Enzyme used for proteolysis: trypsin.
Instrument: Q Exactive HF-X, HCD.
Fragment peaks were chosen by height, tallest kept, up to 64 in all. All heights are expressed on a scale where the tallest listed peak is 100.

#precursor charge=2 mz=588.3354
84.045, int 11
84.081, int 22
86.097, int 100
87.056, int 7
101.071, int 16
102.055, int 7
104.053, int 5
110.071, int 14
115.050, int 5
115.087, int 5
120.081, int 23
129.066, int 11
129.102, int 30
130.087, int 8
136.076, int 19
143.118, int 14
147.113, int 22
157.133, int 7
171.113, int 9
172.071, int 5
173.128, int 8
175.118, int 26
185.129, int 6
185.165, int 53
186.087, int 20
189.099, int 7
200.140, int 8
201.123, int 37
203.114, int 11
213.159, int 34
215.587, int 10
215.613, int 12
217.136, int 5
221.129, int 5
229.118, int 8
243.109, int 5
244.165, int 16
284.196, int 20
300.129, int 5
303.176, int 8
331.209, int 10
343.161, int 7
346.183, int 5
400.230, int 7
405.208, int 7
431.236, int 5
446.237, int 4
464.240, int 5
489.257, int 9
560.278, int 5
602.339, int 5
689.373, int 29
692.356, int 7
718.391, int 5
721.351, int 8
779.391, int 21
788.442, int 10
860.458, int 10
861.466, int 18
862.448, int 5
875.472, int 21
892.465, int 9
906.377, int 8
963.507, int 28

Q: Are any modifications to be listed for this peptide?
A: None.

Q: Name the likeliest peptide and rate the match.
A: {"IVALSSSLGNSK": "99%"}

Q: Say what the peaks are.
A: 86.10 [L/I immonium]; 185.17 [a2]; 213.16 [b2]; 129.10 [y1-H2O]; 963.51 [y10]; 147.11 [y1]; 84.08 [K-NH3 immonium]; 779.39 [y8]; 284.20 [b3]; 892.47 [y9]; 130.09 [y1-NH3]; 692.36 [y7]; 87.06 [N immonium]; 405.21 [y4]
Further peaks fit a co-eluting peptide: AGGQPFAVDGVR [z=2] - 129.07 [b2]; 175.12 [y1]; 186.09 [b3]; 331.21 [y3]; 446.24 [y4]; 860.46 [y8]